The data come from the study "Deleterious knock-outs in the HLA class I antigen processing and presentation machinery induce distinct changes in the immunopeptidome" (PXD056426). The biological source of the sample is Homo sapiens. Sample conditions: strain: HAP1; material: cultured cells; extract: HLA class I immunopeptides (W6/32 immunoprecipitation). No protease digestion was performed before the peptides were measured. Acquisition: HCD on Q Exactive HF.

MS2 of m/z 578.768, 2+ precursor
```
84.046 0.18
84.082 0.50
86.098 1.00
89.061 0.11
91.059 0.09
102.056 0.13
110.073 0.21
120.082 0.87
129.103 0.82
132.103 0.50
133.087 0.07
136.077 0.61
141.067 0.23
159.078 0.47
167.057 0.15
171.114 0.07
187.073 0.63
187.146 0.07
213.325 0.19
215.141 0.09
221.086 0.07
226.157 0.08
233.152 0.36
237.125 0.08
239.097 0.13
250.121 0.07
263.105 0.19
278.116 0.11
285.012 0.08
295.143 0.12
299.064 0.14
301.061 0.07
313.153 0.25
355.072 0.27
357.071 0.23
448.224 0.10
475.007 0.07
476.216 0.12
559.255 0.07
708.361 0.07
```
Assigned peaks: 132.103 y1+ +L, 233.152 y2+ +T, 708.361 y6+, 187.073 b2+ +GE, 215.141 y2-H2O+, 159.078 a2+, 250.121 int(NY-CO), 263.105 int(FD), 278.116 int(NY), 295.143 int(PTN-H2O), 313.153 int(PTN), 476.216 int(PTNY), 84.046 Imm-E-H2O, 86.098 Imm-L/I, 102.056 Imm-E, 120.082 Imm-F, 136.077 Imm-Y
Sequence: GEFDPTNYTL
ID confidence: 90%
Modified residues: none; Intensity explained: 60%; Backbone bonds with an ion: 4 of 9